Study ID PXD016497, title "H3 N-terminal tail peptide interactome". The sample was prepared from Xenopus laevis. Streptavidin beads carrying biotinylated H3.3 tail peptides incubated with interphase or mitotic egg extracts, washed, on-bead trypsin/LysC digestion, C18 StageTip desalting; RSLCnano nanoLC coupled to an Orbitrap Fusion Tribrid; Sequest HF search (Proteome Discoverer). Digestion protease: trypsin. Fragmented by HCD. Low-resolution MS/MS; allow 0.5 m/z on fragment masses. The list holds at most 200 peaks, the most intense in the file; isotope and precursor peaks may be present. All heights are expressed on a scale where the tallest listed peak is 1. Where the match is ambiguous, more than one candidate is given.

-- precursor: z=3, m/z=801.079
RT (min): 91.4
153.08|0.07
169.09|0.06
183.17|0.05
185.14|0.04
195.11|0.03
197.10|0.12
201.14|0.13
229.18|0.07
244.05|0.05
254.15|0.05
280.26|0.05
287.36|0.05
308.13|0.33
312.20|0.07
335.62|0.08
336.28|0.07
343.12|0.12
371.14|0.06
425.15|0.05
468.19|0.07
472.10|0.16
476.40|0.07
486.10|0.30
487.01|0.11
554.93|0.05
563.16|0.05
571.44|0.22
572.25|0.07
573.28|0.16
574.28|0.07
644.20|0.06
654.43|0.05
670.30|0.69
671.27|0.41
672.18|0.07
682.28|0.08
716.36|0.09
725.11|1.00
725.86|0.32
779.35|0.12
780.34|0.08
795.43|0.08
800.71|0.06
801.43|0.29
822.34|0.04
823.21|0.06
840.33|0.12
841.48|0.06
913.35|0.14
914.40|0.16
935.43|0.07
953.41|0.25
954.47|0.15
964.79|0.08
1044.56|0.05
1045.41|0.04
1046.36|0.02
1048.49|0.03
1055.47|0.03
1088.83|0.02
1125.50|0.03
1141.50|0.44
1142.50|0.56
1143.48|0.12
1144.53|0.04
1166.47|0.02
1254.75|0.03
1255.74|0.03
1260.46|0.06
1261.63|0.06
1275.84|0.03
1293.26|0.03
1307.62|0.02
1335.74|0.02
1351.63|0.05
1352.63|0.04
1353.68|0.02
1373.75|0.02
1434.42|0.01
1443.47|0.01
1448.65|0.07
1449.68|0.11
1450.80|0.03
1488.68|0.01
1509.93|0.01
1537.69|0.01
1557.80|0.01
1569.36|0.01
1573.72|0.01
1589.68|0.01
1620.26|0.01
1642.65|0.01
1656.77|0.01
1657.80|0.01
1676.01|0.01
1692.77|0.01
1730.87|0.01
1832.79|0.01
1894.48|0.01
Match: ASPSSVDPVIPPIPMNEPPPGFR - 0.99
PTMs: none
Elemental formula: C109H169N27O32S
Calculated monoisotopic mass: 2400.2148 Da
Cleavages seen: 10 of 22
Species: Xenopus laevis
What each peak is:
725.11  y13^2
670.30  y6
1141.50  y10
953.41  b10
571.44  y10^2
573.28  y5
954.47  b10+i
913.35  y8
343.12  b4
840.33  b9
716.36  y13-NH3^2 or y13-H2O^2
795.43  p-H2O^3
335.62  y6^2
1448.65  y13
935.43  b10-H2O
841.48  b9+i
644.20  b7
1351.63  y12
1044.56  y9
1352.63  y12+i
1045.41  y9+i
1488.68  b15